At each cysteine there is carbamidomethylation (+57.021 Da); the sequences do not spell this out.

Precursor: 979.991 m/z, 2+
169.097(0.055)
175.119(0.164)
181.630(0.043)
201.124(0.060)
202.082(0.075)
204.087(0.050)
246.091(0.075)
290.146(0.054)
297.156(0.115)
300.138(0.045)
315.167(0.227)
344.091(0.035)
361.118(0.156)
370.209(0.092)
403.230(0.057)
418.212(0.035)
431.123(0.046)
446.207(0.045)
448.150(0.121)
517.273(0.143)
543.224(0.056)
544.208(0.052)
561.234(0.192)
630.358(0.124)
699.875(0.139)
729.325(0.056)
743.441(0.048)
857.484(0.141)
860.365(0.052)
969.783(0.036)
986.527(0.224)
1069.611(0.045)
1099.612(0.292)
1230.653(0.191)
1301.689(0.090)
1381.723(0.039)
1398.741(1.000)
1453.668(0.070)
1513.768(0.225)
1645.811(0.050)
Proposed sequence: LSNMDPAMLENLLNLDR
Match probability: 99%
PTMs: none | Intensity explained: 90% | Backbone bonds with an ion: 15 of 16 | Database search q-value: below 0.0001
Interpreted peaks:
175.119 y(1)
290.146 y(2)
403.230 y(3)
517.273 y(4)
630.358 y(5)
743.441 y(6)
857.484 y(7)
986.527 y(8)
1099.612 y(9)
1230.653 y(10)
1301.689 y(11)
1398.741 y(12)
699.875 y(12)^2+
1513.768 y(13)
201.124 b(2)
315.167 b(3)
446.207 b(4)
561.234 b(5)
729.325 b(7)
860.365 b(8)
1381.723 y(12)-17
297.156 b(3)-18
543.224 b(5)-18
544.208 b(5)-17
418.212 a(4)
169.097 int(PA)
202.082 int(SN)
246.091 int(NM)
300.138 int(PAM)
361.118 int(NMD)
448.150 int(SNMD)

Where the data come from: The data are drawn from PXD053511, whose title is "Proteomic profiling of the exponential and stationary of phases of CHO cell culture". The specimen is from Cricetulus griseus. Recorded for this sample: strain: CHO-K1GS (non-antibody producing); material: cell pellet; medium: CD FortiCHO with 4 mM L-glutamine; treatment: cycloheximide before harvest; dose: 100 µg/ml for 5 min; time: 96 h (exponential phase). Digestion of the proteins employed trypsin. The peptide ions were fragmented by HCD; the mass spectrometer was Orbitrap Eclipse.